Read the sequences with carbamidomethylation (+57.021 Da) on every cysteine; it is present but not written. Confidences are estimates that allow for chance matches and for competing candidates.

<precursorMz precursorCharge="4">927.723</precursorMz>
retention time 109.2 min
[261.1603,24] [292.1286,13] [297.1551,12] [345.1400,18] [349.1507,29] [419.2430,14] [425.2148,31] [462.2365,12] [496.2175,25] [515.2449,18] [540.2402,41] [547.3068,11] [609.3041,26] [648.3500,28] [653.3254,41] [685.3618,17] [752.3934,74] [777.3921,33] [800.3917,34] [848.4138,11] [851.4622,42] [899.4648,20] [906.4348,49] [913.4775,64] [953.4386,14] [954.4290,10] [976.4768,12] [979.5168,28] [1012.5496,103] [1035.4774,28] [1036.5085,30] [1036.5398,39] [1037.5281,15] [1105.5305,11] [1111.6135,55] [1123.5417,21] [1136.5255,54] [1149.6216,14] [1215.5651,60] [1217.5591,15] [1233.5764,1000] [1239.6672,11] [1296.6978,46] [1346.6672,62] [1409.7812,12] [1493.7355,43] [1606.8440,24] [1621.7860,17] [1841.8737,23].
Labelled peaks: 261.1603: b2; 292.1286: internal-YQ; 297.1551: internal-PQA; 345.1400: internal-SEQ; 349.1507: internal-GYQ; 419.2430: y3; 425.2148: internal-PQAQ; 462.2365: internal-QLGY; 496.2175: internal-GYQF; 540.2402: internal-PQAQD; 547.3068: y4; 648.3500: y5; 653.3254: internal-PQAQDI; 685.3618: b6; 777.3921: y6; 800.3917: b7; 906.4348: y7; 913.4775: b8; 1012.5496: b9; 1035.4774: y8; 1111.6135: b10; 1136.5255: y9; 1215.5651: y10-H2O; 1233.5764: y10; 1239.6672: b11; 1296.6978: b12; 1346.6672: y11; 1409.7812: b13; 1493.7355: y12; 1621.7860: y13; 1841.8737: y15
Top candidate: IFPQAQDIVVQGISEQLGYQFIPTEEETQMLR (prob. 0.99)
Elemental formula: C166H259N41O53S
Monoisotopic mass: 3706.8553 Da
Bond coverage: 21 of 31
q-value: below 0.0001
Measured neutral mass: 3706.863 Da
Residues whose order the peaks leave open: I1-F2, P3-Q6, S14-L17, G18-Y19, M30-R32

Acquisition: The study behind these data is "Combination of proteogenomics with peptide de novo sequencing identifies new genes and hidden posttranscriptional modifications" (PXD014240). Taxonomy: Sordaria macrospora. Sample conditions: strain: R19027 (wild type); genotype: wild type; genome: PRJNA391581; material: mycelium; time: 7 days; medium: BMM liquid medium; method: trypsin digestion, pH 8. The sample was digested using trypsin.